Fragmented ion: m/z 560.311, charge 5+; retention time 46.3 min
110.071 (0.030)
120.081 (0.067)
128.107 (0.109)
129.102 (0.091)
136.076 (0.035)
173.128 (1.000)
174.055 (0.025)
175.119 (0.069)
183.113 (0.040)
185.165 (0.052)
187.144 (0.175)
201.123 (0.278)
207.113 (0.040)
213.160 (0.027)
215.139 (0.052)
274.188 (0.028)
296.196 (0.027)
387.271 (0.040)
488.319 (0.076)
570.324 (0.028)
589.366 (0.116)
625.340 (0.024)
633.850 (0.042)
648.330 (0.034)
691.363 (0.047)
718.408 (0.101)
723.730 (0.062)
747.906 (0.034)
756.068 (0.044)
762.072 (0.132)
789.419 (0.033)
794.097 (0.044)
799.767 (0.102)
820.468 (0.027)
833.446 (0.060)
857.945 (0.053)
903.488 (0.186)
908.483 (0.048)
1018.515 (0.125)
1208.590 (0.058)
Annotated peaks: 175.119 (y1+) | 274.188 (y2+) | 387.271 (y3+) | 488.319 (y4+) | 589.366 (y5+) | 718.408 (y6+) | 903.488 (y8+) | 1018.515 (y9+) | 1208.590 (y10+) | 789.419 (y13++) | 857.945 (y14++) | 723.730 (y19+++) | 762.072 (y20+++) | 799.767 (y21+++) | 833.446 (y22+++) | 201.123 (b2+) | 183.113 (b2-H2O+) | 173.128 (a2+) | 185.165 (IV-CO internal) | 187.144 (TL-CO internal) | 213.160 (IV internal) | 215.139 (TL internal) | 110.071 (Imm-H)
First choice: SIVTLDGGKLVHLQKW[Trp->Kynurenin]DGQETTLVR - 90%
Mods: oxidation to kynurenine on W16 | Monoisotopic mass: 2796.5134 Da | Explained intensity: 79% | Backbone bonds with an ion: 16 of 24 | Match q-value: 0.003 | Protein match: Fatty acid-binding protein, heart (FABP3, P05413) | Order taken from the database: S1-I2, G7-V11, L13-K15, G18-Q19

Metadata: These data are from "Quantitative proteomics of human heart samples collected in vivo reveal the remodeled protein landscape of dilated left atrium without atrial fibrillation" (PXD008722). Origin (species): Homo sapiens. Recorded for this sample: material: right atrium biopsy; clinical group: mitral valve regurgitation; fraction: 5. Protein cleavage by trypsin. Fragmentation by HCD; spectra measured on Q Exactive.